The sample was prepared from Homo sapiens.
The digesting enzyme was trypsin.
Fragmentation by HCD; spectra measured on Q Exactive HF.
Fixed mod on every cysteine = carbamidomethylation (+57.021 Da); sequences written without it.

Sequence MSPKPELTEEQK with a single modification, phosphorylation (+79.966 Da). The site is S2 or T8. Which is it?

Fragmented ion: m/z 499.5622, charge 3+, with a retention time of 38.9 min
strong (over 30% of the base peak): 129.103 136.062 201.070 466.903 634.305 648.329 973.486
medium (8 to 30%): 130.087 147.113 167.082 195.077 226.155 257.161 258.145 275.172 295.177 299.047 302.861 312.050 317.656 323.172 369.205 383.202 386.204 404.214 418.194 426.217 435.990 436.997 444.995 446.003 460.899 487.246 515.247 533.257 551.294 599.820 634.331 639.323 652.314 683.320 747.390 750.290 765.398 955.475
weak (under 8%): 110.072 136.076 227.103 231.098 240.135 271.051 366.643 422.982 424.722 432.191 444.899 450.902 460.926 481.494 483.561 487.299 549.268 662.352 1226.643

The modified residue is S2: MS[+79.9663]PKPELTEEQK. Agreement with y10++ at 599.820, y5+ at 634.305 and y8+ at 973.486 is found for S2 but not for T8.

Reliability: 99%
Interpreted peaks: y1-H2O+ at 129.103; y1-NH3+ at 130.087; y1+ at 147.113; b2-H3PO4+ at 201.070; int. PK at 226.155; int. PE at 227.103; int. TE at 231.098; y2-H2O+ at 257.161; y2-NH3+ at 258.145; a2+ at 271.051; y2+ at 275.172; b2+ at 299.047; y5++ at 317.656; b6-H2O++ at 366.643; b7-H3PO4++ at 383.202; y3-H2O+ at 386.204; y3+ at 404.214; b4-H3PO4+ at 426.217; b7++ at 432.191; prec-H3PO4+++ at 466.903; y8++ at 487.246; y4-H2O+ at 515.247; y4+ at 533.257; y9++ at 551.294; y10++ at 599.820; y5+ at 634.305; y11-H3PO4++ at 634.331; b6-H3PO4+ at 652.314; y11++ at 683.320; y6+ at 747.390; b6+ at 750.290; b7-H3PO4+ at 765.398; y8-H2O+ at 955.475; y8+ at 973.486